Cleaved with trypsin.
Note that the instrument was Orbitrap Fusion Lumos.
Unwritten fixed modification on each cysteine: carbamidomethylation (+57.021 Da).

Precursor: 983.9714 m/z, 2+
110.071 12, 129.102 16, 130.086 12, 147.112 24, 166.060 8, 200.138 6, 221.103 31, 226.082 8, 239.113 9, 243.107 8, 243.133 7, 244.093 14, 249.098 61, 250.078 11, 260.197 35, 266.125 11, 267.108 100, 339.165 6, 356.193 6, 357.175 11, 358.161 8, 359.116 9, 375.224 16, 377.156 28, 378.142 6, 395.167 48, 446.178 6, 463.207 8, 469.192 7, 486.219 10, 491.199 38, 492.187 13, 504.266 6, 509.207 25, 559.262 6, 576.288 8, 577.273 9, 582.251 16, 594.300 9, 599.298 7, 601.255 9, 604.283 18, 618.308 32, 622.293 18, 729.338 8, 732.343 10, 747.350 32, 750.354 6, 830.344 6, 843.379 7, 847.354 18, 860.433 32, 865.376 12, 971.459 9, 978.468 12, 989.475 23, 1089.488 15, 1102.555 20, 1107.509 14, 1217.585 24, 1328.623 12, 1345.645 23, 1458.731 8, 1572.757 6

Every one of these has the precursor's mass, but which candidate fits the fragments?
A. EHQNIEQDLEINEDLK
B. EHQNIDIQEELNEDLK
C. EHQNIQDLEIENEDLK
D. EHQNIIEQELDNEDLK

The answer is C, EHQNIQDLEIENEDLK.

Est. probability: 99%
Assignments: 110.071 -> Imm-H | 129.102 -> y1-H2O | 130.086 -> y1-NH3 | 147.112 -> y1 | 239.113 -> a2 | 243.107 -> QN internal | 243.133 -> LE internal | 244.093 -> QD internal | 249.098 -> b2-H2O | 260.197 -> y2 | 266.125 -> HQ internal | 267.108 -> b2 | 356.193 -> QNI internal | 357.175 -> IQD internal | 358.161 -> DLE internal | 359.116 -> NED internal | 375.224 -> y3 | 377.156 -> b3-H2O | 378.142 -> b3-NH3 | 395.167 -> b3 | 486.219 -> QDLE internal | 491.199 -> b4-H2O | 492.187 -> b4-NH3 | 504.266 -> y4 | 509.207 -> b4 | 594.300 -> a5 | 604.283 -> b5-H2O | 618.308 -> y5 | 622.293 -> b5 | 729.338 -> y6-H2O | 732.343 -> b12²⁺ | 747.350 -> y6 | 750.354 -> b6 | 860.433 -> y7 | 865.376 -> b7 | 971.459 -> y8-H2O | 978.468 -> b8 | 989.475 -> y8 | 1089.488 -> b9-H2O | 1102.555 -> y9 | 1107.509 -> b9 | 1217.585 -> y10 | 1328.623 -> y11-NH3 | 1345.645 -> y11 | 1458.731 -> y12 | 1572.757 -> y13